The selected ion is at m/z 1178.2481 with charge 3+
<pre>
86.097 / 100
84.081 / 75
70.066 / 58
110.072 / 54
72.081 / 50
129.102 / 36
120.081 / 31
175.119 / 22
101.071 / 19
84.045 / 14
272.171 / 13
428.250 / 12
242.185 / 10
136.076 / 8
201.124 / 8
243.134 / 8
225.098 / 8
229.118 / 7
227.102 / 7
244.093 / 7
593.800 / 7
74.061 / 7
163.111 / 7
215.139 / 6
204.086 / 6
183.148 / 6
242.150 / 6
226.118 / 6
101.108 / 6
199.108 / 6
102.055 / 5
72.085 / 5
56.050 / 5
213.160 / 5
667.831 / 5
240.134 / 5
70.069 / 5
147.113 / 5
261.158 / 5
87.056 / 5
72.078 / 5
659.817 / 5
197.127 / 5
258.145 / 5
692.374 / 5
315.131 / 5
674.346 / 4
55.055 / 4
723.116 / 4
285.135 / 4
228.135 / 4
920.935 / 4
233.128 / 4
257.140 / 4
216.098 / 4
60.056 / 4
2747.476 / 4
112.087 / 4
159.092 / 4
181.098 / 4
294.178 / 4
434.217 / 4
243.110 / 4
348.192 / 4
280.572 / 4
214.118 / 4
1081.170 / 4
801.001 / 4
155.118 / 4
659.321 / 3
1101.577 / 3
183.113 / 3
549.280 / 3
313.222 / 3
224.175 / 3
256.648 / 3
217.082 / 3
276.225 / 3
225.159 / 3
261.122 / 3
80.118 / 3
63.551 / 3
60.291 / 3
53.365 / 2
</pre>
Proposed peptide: KLADQC(+71.04)TGLQGFLVFHSFGGGTGSGFTSLLMER (possible)
Precursor neutral mass: 3531.722 Da
Explained peaks:
m/z 175.12: y1 +R
m/z 920.94: y18(2+)
m/z 242.19: b2 +KL
m/z 313.22: b3 +A
m/z 428.25: b4 +D
m/z 593.80: b11(2+)
m/z 224.18: b2-18
m/z 225.16: b2-17
m/z 101.11: a1
m/z 216.10: int(GGT)
m/z 315.13: int(ADQ)
m/z 72.08: imm V
m/z 74.06: imm T
m/z 84.05: imm E-18
m/z 84.08: imm K-17
m/z 86.10: imm L/I
m/z 101.07: imm Q
m/z 102.06: imm E
m/z 110.07: imm H
m/z 112.09: imm R-17
m/z 120.08: imm F

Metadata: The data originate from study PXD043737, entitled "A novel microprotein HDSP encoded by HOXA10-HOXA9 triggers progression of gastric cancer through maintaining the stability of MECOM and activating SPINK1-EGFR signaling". Sample from Homo sapiens. Enzyme: trypsin. These are HCD spectra acquired on Q Exactive HF.